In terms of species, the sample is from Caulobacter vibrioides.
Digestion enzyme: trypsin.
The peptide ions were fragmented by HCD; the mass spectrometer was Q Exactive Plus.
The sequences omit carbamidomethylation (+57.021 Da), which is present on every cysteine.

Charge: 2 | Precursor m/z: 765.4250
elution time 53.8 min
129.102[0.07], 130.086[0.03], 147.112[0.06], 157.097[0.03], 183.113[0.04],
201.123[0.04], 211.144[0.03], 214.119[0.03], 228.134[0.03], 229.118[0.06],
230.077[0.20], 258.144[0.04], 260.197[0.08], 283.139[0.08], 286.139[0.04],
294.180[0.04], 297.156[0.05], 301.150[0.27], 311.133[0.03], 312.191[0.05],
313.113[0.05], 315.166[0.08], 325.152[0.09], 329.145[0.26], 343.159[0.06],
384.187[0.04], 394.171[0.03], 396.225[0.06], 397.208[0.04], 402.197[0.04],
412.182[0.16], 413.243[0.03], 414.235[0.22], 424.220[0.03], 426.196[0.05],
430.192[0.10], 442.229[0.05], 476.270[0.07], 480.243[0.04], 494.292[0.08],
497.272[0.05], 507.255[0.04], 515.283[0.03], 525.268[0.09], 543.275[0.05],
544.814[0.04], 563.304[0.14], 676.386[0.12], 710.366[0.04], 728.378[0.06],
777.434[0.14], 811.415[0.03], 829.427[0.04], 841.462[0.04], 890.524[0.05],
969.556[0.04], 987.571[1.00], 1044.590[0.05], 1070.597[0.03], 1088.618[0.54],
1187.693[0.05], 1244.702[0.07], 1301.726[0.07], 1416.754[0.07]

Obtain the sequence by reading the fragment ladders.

With a charge of 2+, the precursor at m/z 765.4250 amounts to 1528.835 Da as a neutral molecule.

The y ions, taken from the C-terminus, build up from water plus a proton (19.018):
y1 147.112: +128.094 = K
y2 260.197: +113.085 = L/I
y4 476.270: +216.073 = a gap consistent with D + T, or E + S
y5 563.304: +87.034 = S
y6 676.386: +113.082 = L/I
y7 777.434: +101.048 = T
y8 890.524: +113.090 = L/I
y9 987.571: +97.047 = P
y10 1088.618: +101.047 = T
y11 1187.693: +99.075 = V
y12 1244.702: +57.009 = G
y13 1301.726: +57.024 = G
y14 1416.754: +115.028 = tentatively D
Intact peptide (MH+) less the final y ion: 113.09 = L/I

b ions in order from the N-terminus, measured from a proton (1.007):
b2 229.118: +228.111 = a gap consistent with D + L/I, or E + V, or M + P
b3 286.139: +57.021 = G
b4 343.159: +57.020 = G
b5 442.229: +99.070 = V
b6 543.275: +101.046 = T

So far the sequence reads L<gap 115.028>GGVTPLTLS<gap 216.073>LK, with masses in place of the unread parts. L = Leu or Ile.

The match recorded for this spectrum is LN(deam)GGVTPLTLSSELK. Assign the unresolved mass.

115.028: N(deam), 115.027 by calculation
216.073: SE, 216.075 by calculation
The peptide's calculated mass is 1528.835 Da.

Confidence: 99%
Fragment matches: y1-H2O 129.10, y1-NH3 130.09, y1 147.11, int(GV) 157.10, a2 201.12, int(PL) 211.14, int(GGV) 214.12, b2 229.12, int(N(deam)GG) 230.08, a3 258.14, y2 260.20, b3 286.14, int(TPL-H2O) 294.18, int(TPL) 312.19, a4 315.17, b4-H2O 325.15, int(N(deam)GGV) 329.15, b4 343.16, a5 414.24, b5-H2O 424.22, b5 442.23, y4 476.27, y9(2+) 494.29, a6 515.28, b6-H2O 525.27, b6 543.28, y10(2+) 544.81, y5 563.30, y6 676.39, y7 777.43, y8 890.52, y9-H2O 969.56, y9 987.57, y10-H2O 1070.60, y10 1088.62, y11 1187.69, y12 1244.70, y13 1301.73, y14 1416.75